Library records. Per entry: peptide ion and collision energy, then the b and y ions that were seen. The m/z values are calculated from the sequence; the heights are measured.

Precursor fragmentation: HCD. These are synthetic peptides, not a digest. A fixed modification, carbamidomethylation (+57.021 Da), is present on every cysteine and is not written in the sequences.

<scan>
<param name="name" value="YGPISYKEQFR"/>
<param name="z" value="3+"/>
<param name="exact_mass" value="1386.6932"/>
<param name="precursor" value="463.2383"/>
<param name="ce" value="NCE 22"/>
<mz_array>175.119 221.092 225.627 290.148 318.145 322.187 354.195 431.229 435.727 450.246 469.735 479.243 518.261 533.764 535.785 579.289 584.311 612.822 681.324 707.383 870.447 938.462 957.479 1070.563</mz_array>
<intensity_array>0.01 0.27 0.01 0.01 0.02 0.02 0.03 0.02 0.06 0.03 0.01 0.39 0.01 0.01 0.13 0.04 0.79 1.00 0.01 0.02 0.01 0.01 0.03 0.01</intensity_array>
<annotation>"y1" "b2" "y3++" "y4++" "b3" "y2" "y5++" "b4" "y6++" "y3" "b8++" "y7++" "b5" "b9++" "y8++" "y4" "y9++" "y10++" "b6" "y5" "y6" "b8" "y7" "y8"</annotation>
</scan>

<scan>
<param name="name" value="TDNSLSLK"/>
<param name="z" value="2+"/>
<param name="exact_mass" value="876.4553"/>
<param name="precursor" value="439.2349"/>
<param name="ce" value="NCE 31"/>
<mz_array>147.113 217.082 260.197 331.125 347.229 460.313 547.345 661.388 776.415</mz_array>
<intensity_array>0.42 0.50 0.21 0.03 0.37 0.19 0.37 1.00 0.58</intensity_array>
<annotation>"y1" "b2" "y2" "b3" "y3" "y4" "y5" "y6" "y7"</annotation>
</scan>

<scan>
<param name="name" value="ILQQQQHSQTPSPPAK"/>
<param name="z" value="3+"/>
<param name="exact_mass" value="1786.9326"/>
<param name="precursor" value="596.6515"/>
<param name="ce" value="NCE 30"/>
<mz_array>147.113 227.175 298.674 315.203 355.234 412.255 483.293 499.287 525.272 589.302 596.340 645.333 653.331 688.849 697.388 717.360 781.390 825.446 837.932 912.479 1049.537 1177.596</mz_array>
<intensity_array>0.12 0.44 0.09 0.18 0.12 1.00 0.02 0.11 0.14 0.06 0.85 0.16 0.11 0.03 0.27 0.38 0.92 0.12 0.67 0.35 0.20 0.09</intensity_array>
<annotation>"y1" "b2" "y6++" "y3" "b3" "y4" "b4" "y5" "y10++" "y11++" "y6" "b11++" "y12++" "b12++" "y7" "y13++" "y14++" "y8" "y15++" "y9" "y10" "y11"</annotation>
</scan>

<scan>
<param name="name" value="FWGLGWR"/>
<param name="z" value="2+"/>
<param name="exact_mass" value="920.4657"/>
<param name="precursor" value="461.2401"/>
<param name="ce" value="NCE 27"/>
<mz_array>175.119 334.155 387.706 391.176 418.220 531.304 588.325 774.405</mz_array>
<intensity_array>0.04 0.13 0.04 0.05 0.12 0.06 1.00 0.20</intensity_array>
<annotation>"y1" "b2" "y6++" "b3" "y3" "y4" "y5" "y6"</annotation>
</scan>

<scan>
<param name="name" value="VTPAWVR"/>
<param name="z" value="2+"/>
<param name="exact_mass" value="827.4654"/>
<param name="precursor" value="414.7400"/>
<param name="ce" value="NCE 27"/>
<mz_array>175.119 201.123 266.156 274.187 314.682 365.206 460.267 531.304 628.357 729.404</mz_array>
<intensity_array>0.04 0.22 0.01 0.03 1.00 0.04 0.25 0.27 0.92 0.02</intensity_array>
<annotation>"y1" "b2" "y4++" "y2" "y5++" "y6++" "y3" "y4" "y5" "y6"</annotation>
</scan>

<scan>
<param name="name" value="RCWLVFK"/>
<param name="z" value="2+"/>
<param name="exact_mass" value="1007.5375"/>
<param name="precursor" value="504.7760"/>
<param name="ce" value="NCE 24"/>
<mz_array>147.113 294.181 308.655 317.139 358.189 393.250 431.723 503.218 506.334 616.302 692.413 715.371 852.444 862.439</mz_array>
<intensity_array>0.34 0.61 0.04 0.01 0.04 0.07 0.01 0.04 0.01 0.24 0.01 1.00 0.02 0.46</intensity_array>
<annotation>"y1" "y2" "b4++" "b2" "b5++" "y3" "b6++" "b3" "y4" "b4" "y5" "b5" "y6" "b6"</annotation>
</scan>

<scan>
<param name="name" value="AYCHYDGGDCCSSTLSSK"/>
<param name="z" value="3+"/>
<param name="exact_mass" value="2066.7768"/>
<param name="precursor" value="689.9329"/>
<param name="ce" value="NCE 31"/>
<mz_array>147.113 234.145 235.108 321.177 395.138 434.261 435.205 462.669 515.221 520.182 532.197 535.309 600.198 622.341 695.261 709.373 723.729 810.288 867.309 869.403 917.345 917.827 924.331 1029.434 1039.357 1199.388</mz_array>
<intensity_array>0.10 0.23 0.10 0.47 0.02 0.18 0.09 0.02 0.17 0.30 0.10 0.22 0.08 0.45 0.10 1.00 0.02 0.19 0.10 0.61 0.08 0.05 0.15 0.11 0.52 0.14</intensity_array>
<annotation>"y1" "y2" "b2" "y3" "b3" "y4" "y8++" "b8++" "y9++" "b9++" "b4" "y5" "b10++" "y6" "b5" "y7" "b12++" "b6" "b7" "y8" "y16++" "b16++" "b8" "y9" "b9" "b10"</annotation>
</scan>

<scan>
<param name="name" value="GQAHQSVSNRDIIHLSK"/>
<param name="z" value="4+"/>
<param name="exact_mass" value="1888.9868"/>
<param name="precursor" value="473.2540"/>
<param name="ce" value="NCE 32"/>
<mz_array>147.113 186.087 234.145 242.648 347.229 484.288 515.262 545.297 568.976 590.776 591.833 641.367 647.318 684.883 703.860 748.913 772.390</mz_array>
<intensity_array>1.00 0.77 0.87 0.27 0.64 0.56 0.21 0.81 0.61 0.48 0.74 0.28 0.36 0.52 0.45 0.63 0.24</intensity_array>
<annotation>"y1" "b2" "y2" "y4++" "y3" "y4" "b14+++" "y14+++" "y15+++" "b11++" "y10++" "y11++" "b12++" "y12++" "b13++" "y13++" "b14++"</annotation>
</scan>

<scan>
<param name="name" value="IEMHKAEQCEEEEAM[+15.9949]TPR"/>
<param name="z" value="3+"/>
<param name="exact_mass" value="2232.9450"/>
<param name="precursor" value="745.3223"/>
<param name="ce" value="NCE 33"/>
<mz_array>175.119 243.134 272.172 373.219 511.233 520.255 564.252 591.292 628.774 639.328 693.295 710.365 720.334 757.816 839.408 849.377 862.367 930.896 967.467 978.420 996.416 1107.462 1127.497 1256.540 1267.493</mz_array>
<intensity_array>0.16 0.94 0.64 0.36 0.29 0.39 0.19 0.97 0.16 0.29 0.25 0.22 0.82 0.17 0.33 0.84 0.31 0.23 0.28 1.00 0.47 0.33 0.18 0.14 0.20</intensity_array>
<annotation>"y1" "b2" "y2" "y3" "b4" "y4" "b9++" "y5" "b10++" "b5" "b11++" "b6" "y6" "b12++" "b7" "y7" "y14++" "y15++" "b8" "y8" "y16++" "y9" "b9" "b10" "y10"</annotation>
</scan>

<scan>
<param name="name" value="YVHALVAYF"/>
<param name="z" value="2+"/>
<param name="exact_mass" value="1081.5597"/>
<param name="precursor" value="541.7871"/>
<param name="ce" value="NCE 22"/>
<mz_array>166.086 263.139 329.150 377.716 400.187 459.248 471.235 499.255 584.319 683.376 683.388 754.425 820.435 917.488</mz_array>
<intensity_array>0.95 0.01 0.51 0.05 0.06 0.11 0.05 0.01 0.10 0.25 0.25 1.00 0.01 0.75</intensity_array>
<annotation>"y1" "b2" "y2" "b7++" "y3" "b8++" "b4" "y4" "b5" "y6" "b6" "b7" "y7" "b8"</annotation>
</scan>

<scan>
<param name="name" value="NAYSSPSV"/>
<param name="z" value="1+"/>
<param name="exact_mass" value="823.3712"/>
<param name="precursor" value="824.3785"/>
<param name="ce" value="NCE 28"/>
<mz_array>186.087 205.118 302.171 349.151 389.203 436.183 476.235 523.215 620.267 639.298 707.299 710.336</mz_array>
<intensity_array>0.18 0.05 1.00 0.47 0.28 0.08 0.05 0.08 0.01 0.06 0.01 0.01</intensity_array>
<annotation>"b2" "y2" "y3" "b3" "y4" "b4" "y5" "b5" "b6" "y6" "b7" "y7"</annotation>
</scan>

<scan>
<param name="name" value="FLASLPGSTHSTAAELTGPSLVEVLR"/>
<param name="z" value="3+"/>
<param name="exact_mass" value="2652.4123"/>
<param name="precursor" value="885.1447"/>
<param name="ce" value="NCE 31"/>
<mz_array>175.119 261.160 288.203 332.197 387.271 419.229 456.779 485.290 516.314 532.313 600.306 615.382 671.344 728.466 735.865 815.499 890.484 912.551 969.573 984.523 1013.034 1061.561 1070.620 1118.103 1161.619 1183.704 1197.137 1199.605 1312.747 1341.680 1383.784 1454.821 1470.722 1555.869 1583.806 1642.901</mz_array>
<intensity_array>0.15 1.00 0.06 0.18 0.09 0.20 0.23 0.08 0.19 0.10 0.02 0.21 0.03 0.10 0.08 0.11 0.07 0.68 0.86 0.05 0.04 0.94 0.68 0.05 0.07 0.18 0.26 0.05 0.13 0.04 0.11 0.07 0.09 0.06 0.04 0.06</intensity_array>
<annotation>"y1" "b2" "y2" "b3" "y3" "b4" "y8++" "y9++" "y4" "b5" "b12++" "y5" "b14++" "y6" "b15++" "y7" "y17++" "y8" "y9" "y19++" "y20++" "y21++" "y10" "y22++" "y23++" "y11" "y24++" "b12" "y12" "b14" "y13" "y14" "b15" "y15" "b16" "y16"</annotation>
</scan>